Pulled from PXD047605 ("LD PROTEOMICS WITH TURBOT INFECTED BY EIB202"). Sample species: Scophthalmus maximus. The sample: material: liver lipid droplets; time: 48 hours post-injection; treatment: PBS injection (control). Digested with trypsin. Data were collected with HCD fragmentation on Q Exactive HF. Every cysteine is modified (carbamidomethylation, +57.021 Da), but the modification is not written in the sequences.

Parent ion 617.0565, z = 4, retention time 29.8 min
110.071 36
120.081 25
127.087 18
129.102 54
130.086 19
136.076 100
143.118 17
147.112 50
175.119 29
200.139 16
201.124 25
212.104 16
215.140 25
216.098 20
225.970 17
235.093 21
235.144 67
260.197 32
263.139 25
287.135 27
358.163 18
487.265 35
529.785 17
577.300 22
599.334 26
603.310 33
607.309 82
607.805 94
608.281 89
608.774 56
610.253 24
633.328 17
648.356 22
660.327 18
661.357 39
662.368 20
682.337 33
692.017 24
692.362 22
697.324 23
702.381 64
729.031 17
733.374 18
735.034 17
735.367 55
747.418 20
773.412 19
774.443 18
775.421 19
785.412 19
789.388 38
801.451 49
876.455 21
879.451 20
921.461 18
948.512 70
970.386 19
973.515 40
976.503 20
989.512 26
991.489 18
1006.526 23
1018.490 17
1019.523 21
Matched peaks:
- y1 +K, 147.112
- y2 +L, 260.197
- y6, 648.356
- y7 +V, 747.418
- y8 +E, 876.455
- y9 +P, 973.515
- y9^2, 487.265
- y19^3, 692.017
- y20^3 +E, 735.034
- y21^3 +Y, 789.388
- b2 +VY, 263.139
- y1-18, 129.102
- y1-17, 130.086
- a2, 235.144
- imm H, 110.071
- imm Y, 136.076
Best hit: VYEGGYHALHHDLPEVAESTLK, 90%
Mods: none
Monoisotopic mass: 2464.2023 Da
Precursor mass error: -2.2 ppm
Bond coverage: 9 of 21
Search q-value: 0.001
Taxon: Scophthalmus maximus